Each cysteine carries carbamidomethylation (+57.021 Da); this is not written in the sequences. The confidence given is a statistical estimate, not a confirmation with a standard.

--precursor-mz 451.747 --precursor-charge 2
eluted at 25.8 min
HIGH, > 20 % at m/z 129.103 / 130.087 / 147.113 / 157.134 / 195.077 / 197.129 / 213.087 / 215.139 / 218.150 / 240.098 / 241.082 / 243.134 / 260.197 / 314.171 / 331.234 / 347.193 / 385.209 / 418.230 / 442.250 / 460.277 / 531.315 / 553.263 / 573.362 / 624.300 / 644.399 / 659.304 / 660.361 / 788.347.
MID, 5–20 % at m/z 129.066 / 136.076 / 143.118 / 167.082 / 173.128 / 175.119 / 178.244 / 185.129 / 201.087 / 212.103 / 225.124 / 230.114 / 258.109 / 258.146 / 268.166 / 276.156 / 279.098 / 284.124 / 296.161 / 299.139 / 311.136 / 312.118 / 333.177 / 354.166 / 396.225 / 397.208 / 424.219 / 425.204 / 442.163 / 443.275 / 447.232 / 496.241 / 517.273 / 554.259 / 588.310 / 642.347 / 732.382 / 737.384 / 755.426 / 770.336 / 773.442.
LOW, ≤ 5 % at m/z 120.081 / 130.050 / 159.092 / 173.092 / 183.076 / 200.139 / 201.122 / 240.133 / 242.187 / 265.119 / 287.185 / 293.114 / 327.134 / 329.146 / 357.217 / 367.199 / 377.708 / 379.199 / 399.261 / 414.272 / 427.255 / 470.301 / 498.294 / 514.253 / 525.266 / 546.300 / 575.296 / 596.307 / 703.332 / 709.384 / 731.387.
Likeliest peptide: EIELAAEK - near certain, 99%
Molecular formula: C39H67N9O15
Theoretical neutral mass: 901.4757 Da
Explained intensity: 31%
Cleavages seen: 7 of 7
Precursor neutral mass: 901.479 Da
Ion assignments:
- 129.103: y1-H2O
- 130.087: y1-NH3
- 147.113: y1
- 215.139: a2
- 225.124: b2-H2O
- 243.134: b2
- 258.146: y2-H2O
- 276.156: y2
- 296.161: ELA-H2O internal
- 314.171: ELA internal
- 347.193: y3
- 354.166: b3-H2O
- 385.209: ELAA internal
- 418.230: y4
- 427.255: IELA internal
- 531.315: y5
- 642.347: y6-H2O
- 660.361: y6
- 755.426: y7-H2O
- 773.442: y7
Probably co-isolated: QEALEAIK, 2+, precursor 451.25. Ions: b2 258.109, y2 260.197, b3 329.146, y3 331.234, y4 460.277, y5 573.362, y6 644.399

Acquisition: The sample was prepared from Moorella thermoacetica ATCC 39073. Experimental condition: strain: ATCC 39073. Protease for the digest: trypsin. Peptides were fragmented with HCD and the spectra were recorded on Orbitrap Fusion Lumos.